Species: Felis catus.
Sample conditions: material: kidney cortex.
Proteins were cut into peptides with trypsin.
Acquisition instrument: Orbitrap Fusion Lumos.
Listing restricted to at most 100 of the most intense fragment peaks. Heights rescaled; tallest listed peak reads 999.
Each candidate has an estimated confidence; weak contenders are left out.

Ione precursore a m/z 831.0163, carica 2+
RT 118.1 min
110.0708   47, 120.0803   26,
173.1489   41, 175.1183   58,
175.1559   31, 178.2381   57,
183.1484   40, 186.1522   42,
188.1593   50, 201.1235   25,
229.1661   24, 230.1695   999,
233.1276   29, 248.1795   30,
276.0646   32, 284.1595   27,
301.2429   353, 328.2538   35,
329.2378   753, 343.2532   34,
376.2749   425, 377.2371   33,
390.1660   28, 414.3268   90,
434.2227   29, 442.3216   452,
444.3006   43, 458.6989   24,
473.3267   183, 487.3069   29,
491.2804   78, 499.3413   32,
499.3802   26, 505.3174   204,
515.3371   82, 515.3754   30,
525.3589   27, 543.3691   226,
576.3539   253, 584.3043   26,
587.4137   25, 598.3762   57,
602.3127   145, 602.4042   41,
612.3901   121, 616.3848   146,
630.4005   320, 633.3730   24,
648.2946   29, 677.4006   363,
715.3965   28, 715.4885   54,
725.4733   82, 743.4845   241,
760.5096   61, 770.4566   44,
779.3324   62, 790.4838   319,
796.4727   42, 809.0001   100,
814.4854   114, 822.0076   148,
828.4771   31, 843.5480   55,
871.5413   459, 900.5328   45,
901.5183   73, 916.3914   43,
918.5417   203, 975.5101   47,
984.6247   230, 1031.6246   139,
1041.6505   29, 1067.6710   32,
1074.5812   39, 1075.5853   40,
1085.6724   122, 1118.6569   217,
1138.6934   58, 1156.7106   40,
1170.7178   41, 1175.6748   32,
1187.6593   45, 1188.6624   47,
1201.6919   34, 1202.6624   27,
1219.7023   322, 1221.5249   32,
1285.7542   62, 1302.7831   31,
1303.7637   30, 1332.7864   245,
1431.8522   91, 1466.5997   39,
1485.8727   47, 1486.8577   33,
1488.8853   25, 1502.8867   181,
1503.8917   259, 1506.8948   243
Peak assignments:
  376.2749 y1 +K(+229.16)
  505.3174 y2 +E
  576.3539 y3 +A
  677.4006 y4 +T
  790.4838 y5 +L
  918.5417 y6 +Q
  1031.6246 y7 +L
  1118.6569 y8 +S
  1219.7023 y9 +T
  1332.7864 y10 +I
  329.2378 b1 +(+229.16)-V
  442.3216 b2 +I
  543.3691 b3 +T
  630.4005 b4 +S
  743.4845 b5 +L
  871.5413 b6 +Q
  984.6247 b7 +L
  1085.6724 b8 +T
  1156.7106 b9 +A
  1285.7542 b10 +E
  487.3069 y2-H2O
  900.5328 y6-H2O
  901.5183 y6-NH3
  1201.6919 y9-H2O
  525.3589 b3-H2O
  612.3901 b4-H2O
  725.4733 b5-H2O
  1067.6710 b8-H2O
  1138.6934 b9-H2O
  301.2429 a1
  414.3268 a2
  515.3754 a3
  602.4042 a4
  715.4885 a5
  843.5480 a6
  822.0076 prec-H2O^2
  201.1235 internal-SL
  230.1695 whole tag
First choice: (+229.16)-VITSLQLTAEK(+229.16) - near certain
Modifications: a TMT 6/10/11-plex tag on the N-terminus and a TMT 6/10/11-plex tag on K11
Elemental formula: C69[13C]8H135N15[15N]2O22
Theoretical neutral mass: 1660.0177 Da
Precursor error: +0.2 ppm
Matched intensity: 69%
Bond coverage: 10 of 10
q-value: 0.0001
Precursor neutral mass: 1660.018 Da
Residues whose order the peaks leave open: none